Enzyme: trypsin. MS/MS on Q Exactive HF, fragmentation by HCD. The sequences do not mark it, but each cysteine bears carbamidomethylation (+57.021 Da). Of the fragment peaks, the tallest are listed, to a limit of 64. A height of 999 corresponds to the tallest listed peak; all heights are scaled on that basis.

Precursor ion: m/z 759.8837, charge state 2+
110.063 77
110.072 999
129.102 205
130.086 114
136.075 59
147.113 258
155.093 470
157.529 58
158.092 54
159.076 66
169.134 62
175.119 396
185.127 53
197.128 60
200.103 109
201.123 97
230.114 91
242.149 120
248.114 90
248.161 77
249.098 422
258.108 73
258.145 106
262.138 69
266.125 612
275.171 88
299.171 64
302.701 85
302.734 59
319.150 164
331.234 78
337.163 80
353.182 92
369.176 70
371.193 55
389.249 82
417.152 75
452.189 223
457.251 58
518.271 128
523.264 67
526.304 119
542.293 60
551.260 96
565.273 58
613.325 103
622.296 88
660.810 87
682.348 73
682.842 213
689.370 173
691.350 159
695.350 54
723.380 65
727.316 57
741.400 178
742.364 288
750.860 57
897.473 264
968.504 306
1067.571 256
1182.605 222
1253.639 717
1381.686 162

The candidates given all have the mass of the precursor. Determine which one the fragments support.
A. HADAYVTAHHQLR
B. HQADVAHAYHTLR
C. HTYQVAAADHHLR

Choice B (HQADVAHAYHTLR). The counts of b and y ions that match are 3 for A, 16 for B and 3 for C.

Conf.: 0.99
Fragment assignments: y1 175.119, y3 389.249, y4 526.304, y5 689.370, y7 897.473, y8 968.504, y9 1067.571, y10 1182.605, y11 1253.639, y12 1381.686, y12^2 691.350, b2 266.125, b3 337.163, b4 452.189, b5 551.260, b6 622.296, y1-NH3 158.092, y12-H2O^2 682.348, y12-NH3^2 682.842, b2-H2O 248.114, b2-NH3 249.098, b3-H2O 319.150, a5 523.264, internal-QA 200.103, Imm-H 110.072, Imm-Y 136.075